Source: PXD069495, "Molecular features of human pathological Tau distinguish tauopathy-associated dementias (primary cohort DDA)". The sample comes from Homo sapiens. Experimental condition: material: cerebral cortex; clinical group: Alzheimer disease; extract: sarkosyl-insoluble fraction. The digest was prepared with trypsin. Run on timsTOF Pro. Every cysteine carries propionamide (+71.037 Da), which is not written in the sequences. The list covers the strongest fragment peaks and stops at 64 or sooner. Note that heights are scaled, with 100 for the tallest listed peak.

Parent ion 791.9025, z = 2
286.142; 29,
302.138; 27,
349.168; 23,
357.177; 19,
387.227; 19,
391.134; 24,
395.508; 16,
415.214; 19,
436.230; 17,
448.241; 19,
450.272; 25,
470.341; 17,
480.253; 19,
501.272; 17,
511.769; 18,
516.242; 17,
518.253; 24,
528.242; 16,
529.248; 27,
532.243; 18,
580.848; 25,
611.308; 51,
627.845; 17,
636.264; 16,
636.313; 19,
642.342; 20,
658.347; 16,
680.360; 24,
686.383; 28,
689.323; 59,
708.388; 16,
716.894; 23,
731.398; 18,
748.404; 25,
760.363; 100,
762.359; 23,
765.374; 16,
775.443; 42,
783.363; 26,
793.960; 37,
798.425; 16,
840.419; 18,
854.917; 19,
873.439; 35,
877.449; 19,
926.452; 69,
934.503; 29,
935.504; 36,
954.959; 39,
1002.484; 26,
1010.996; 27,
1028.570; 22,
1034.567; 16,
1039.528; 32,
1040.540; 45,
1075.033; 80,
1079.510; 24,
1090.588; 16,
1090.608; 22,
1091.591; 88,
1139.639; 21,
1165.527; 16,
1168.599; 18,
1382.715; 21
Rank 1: AETLELSDLYVSDK - very likely
Mods: none
Mass error: +8.2 ppm
From protein: EH domain-binding protein 1 (EHBP1, Q8NDI1)
Residues: 692-705
Fragment ions: b(3) = 302.138 | y(3) = 349.168 | a(4) = 387.227 | b(4) = 415.214 | y(4) = 448.241 | y(5) = 611.308 | y(8) = 926.452 | y(9) = 1039.528 | y(12) = 1382.715